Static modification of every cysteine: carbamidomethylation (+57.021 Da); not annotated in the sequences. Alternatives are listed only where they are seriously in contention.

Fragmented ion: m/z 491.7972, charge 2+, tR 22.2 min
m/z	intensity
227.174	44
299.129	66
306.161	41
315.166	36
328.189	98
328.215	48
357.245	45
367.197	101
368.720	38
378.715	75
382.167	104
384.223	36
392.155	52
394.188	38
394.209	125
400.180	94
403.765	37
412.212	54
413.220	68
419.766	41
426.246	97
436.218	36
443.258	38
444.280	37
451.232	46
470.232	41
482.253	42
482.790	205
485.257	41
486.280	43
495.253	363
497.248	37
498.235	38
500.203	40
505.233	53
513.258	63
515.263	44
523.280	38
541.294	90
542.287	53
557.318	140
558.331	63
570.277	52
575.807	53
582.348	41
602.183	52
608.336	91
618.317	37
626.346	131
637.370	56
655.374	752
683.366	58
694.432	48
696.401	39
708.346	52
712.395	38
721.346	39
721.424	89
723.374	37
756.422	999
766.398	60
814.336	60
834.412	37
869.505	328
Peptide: ILTPNSIPK
Est. probability: 0.99
Molecular formula: C45H79N11O13
Calculated mass: 981.5859 Da
Share of listed intensity explained: 54%
Backbone bonds with an ion: 5 of 8
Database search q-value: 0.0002
Protein match: Myosin-9 (MYH9, P35579)
Organism: Homo sapiens
Neutral mass: 981.580 Da
Peptide ends: one end was not made by the enzyme
Peak identities:
227.174  b2+
315.166  int NSI
328.189  y6++
357.245  y3+
378.715  y7++
400.180  int TPNS
426.246  y8-H2O++
444.280  y4+
482.790  precursor-H2O++
541.294  y5-NH3+
608.336  b6-H2O+
626.346  b6+
637.370  y6-H2O+
655.374  y6+
721.424  b7-H2O+
756.422  y7+
869.505  y8+

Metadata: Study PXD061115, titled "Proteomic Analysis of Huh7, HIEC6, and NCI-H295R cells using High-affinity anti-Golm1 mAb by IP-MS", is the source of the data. Taxon: Homo sapiens. Enzyme used for proteolysis: trypsin. The data come from Bruker Daltonics timsTOF series.